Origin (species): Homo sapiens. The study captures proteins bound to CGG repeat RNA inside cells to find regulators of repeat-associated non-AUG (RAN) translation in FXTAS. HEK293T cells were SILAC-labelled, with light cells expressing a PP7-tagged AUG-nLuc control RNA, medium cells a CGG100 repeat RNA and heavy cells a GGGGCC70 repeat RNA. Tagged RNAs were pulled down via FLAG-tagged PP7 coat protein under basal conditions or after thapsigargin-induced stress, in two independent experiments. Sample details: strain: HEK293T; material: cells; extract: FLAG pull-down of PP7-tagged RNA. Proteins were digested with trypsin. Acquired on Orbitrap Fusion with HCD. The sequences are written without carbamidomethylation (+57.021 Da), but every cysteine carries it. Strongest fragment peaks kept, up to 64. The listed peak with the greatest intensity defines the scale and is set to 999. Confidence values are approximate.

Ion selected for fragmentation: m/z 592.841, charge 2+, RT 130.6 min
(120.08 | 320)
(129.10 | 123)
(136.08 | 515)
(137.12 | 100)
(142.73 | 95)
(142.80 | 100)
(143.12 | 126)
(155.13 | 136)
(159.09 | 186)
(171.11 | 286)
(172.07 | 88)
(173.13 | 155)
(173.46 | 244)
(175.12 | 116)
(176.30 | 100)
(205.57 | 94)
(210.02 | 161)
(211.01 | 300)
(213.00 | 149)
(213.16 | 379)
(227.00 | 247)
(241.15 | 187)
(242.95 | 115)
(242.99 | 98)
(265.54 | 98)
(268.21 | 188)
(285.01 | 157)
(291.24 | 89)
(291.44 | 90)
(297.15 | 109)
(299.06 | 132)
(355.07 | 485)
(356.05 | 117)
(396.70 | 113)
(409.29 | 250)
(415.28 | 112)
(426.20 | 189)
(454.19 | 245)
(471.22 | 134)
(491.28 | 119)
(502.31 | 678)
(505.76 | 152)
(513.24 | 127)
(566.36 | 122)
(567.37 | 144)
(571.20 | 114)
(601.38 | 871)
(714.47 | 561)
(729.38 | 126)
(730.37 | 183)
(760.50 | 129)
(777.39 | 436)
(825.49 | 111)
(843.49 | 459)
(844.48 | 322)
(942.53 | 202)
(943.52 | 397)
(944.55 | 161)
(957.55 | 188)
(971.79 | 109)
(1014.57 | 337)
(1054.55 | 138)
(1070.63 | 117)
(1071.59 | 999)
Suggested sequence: LGGNEIVSFLK(+8.01) (prob. 99%)
Calculated mass: 1183.6692 Da
Cleavages seen: 9 of 10
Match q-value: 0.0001
Protein match: Dolichol-phosphate mannosyltransferase subunit 1 (DPM1, O60762)
Residues: 241-251
Observed mass: 1183.667 Da
Matched peaks:
| m/z | ion |
|---|---|
| 155.13 | y1 |
| 268.21 | y2 |
| 415.28 | y3 |
| 502.31 | y4 |
| 601.38 | y5 |
| 714.47 | y6 |
| 957.55 | y8 |
| 1014.57 | y9 |
| 1071.59 | y10 |
| 171.11 | b2 |
| 471.22 | b5 |
| 137.12 | y1-H2O |
| 825.49 | y7-H2O |
| 1054.55 | y10-NH3 |
| 454.19 | b5-NH3 |
| 143.12 | a2 |
| 120.08 | imm. F |